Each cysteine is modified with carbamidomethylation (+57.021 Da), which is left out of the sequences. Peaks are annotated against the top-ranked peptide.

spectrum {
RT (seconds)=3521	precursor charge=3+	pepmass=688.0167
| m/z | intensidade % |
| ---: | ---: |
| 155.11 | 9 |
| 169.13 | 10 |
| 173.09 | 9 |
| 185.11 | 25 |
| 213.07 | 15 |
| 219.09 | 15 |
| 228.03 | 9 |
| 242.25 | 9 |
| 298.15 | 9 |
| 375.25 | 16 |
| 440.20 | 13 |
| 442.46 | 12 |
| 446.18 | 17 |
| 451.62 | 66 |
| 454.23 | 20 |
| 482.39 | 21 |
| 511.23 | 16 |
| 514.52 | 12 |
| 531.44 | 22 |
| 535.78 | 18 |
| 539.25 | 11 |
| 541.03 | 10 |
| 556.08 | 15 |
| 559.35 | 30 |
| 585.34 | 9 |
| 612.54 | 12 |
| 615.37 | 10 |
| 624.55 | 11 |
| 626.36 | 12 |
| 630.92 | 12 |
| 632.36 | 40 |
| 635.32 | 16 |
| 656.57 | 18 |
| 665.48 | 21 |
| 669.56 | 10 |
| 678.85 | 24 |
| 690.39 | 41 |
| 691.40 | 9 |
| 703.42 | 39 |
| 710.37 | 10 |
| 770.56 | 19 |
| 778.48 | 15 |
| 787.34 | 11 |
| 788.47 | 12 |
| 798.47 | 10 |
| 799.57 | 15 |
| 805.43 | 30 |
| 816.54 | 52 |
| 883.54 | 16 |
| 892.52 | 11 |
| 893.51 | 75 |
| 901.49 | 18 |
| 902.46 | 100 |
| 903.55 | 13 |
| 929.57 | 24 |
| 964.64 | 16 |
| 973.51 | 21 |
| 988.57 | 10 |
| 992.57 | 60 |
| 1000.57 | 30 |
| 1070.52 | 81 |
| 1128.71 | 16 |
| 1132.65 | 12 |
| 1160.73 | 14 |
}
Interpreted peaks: 185.11 [y1 +R[+10.0083]], 559.35 [y5], 690.39 [y6 +M], 805.43 [y7 +D], 902.46 [y8 +P], 451.62 [y8++], 973.51 [y9 +A], 1070.52 [y10 +P], 535.78 [y10++], 585.34 [y11++ +V], 665.48 [b7], 778.48 [b8 +I], 893.51 [b9 +D], 992.57 [b10 +V], 1160.73 [b12 +PA], 454.23 [b4 or y4-H2O], 691.40 [y6 M+1], 903.55 [y8 M+1]
Proposed sequence: K[+8.0142]GFIGPGIDVPAPDMSTGER[+10.0083], 99%
Modifications: a heavy SILAC label on K1 and a heavy SILAC label on R20; Elemental formula: C77[13C]12H142N18[15N]6O29S; Monoisotopic mass: 2061.0320 Da; Error: -1.8 ppm; Intensity explained: 47%; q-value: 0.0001; Source protein: Glutamate dehydrogenase 1, mitochondrial (GLUD1, P00367); Location: 212-231; Taxon: Homo sapiens; Measured neutral mass: 2061.028 Da; Residues whose order the peaks leave open: K1-G7, S16-E19

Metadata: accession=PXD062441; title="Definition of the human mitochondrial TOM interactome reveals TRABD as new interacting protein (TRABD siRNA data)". Species sampled: Homo sapiens. Sample details: strain: HEK293 Flp-In T-REx; material: whole cell lysate; medium: SILAC DMEM high glucose with 10% dialyzed FBS; time: 72 h after siRNA transfection; silac mix: TRABD siRNA versus non-targeting siRNA. The proteins had been digested by trypsin. Recorded with HCD fragmentation (instrument: Orbitrap Ascend). MS2 resolution: low (0.5 m/z tolerance).